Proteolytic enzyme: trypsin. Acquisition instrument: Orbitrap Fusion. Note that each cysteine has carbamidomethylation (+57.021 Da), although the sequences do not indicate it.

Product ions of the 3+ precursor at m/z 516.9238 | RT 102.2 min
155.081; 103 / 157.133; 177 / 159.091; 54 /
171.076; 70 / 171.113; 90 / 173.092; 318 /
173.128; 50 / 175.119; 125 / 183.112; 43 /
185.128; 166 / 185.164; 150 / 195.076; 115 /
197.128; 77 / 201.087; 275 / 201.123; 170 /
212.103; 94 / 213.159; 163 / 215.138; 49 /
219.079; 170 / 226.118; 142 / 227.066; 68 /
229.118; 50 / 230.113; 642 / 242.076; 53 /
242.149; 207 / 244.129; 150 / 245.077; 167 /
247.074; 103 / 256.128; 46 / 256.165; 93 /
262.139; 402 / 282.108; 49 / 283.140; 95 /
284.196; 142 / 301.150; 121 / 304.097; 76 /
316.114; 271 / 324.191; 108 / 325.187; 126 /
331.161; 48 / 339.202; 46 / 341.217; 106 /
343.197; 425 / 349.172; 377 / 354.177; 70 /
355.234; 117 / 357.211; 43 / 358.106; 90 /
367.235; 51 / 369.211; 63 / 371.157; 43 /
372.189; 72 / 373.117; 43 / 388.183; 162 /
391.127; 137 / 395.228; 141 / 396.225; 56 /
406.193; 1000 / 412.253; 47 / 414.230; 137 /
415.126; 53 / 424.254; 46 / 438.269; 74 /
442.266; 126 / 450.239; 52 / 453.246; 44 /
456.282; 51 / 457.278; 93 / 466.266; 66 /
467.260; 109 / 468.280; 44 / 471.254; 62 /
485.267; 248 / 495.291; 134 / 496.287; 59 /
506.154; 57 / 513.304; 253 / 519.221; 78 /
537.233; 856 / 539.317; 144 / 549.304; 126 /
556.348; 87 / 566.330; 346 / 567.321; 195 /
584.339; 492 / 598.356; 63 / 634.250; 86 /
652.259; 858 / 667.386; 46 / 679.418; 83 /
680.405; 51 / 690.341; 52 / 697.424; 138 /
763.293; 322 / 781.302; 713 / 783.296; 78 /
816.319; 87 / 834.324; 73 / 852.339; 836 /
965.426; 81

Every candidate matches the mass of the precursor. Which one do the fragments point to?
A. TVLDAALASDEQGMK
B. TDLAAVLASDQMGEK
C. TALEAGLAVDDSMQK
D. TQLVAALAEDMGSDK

Select D (TQLVAALAEDMGSDK). Matched b and y fragment ions: 1 for A, 0 for B, 1 for C and 14 for D.

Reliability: 99%
Annotated peaks: int(AL-CO) (157.133), int(VA) (171.113), int(AE-CO) (173.092), int(AL) (185.128), int(LV-CO) (185.164), int(AE) (201.087), b_2-H2O (212.103), int(LV) (213.159), int(DM-CO) (219.079), int(ED-H2O) (227.066), b_2 (230.113), int(QL) (242.149), y_2-H2O (244.129), int(ED) (245.077), int(DM) (247.074), int(AAL) (256.165), y_2 (262.139), int(LVA) (284.196), int(DMG) (304.097), int(AED) (316.114), b_3-H2O (325.187), y_3-H2O (331.161), int(QLV) (341.217), b_3 (343.197), y_3 (349.172), int(LVAA) (355.234), y_4-H2O (388.183), int(DMGS) (391.127), y_4 (406.193), int(QLVA) (412.253), b_4-H2O (424.254), b_4 (442.266), b_5-H2O (495.291), b_5 (513.304), y_5-H2O (519.221), y_5 (537.233), a_6 (556.348), b_6-H2O (566.330), b_6 (584.339), y_6-H2O (634.250), y_6 (652.259), b_7-H2O (679.418), b_7 (697.424), y_7-H2O (763.293), y_7 (781.302), y_8-H2O (834.324), y_8 (852.339), y_9 (965.426)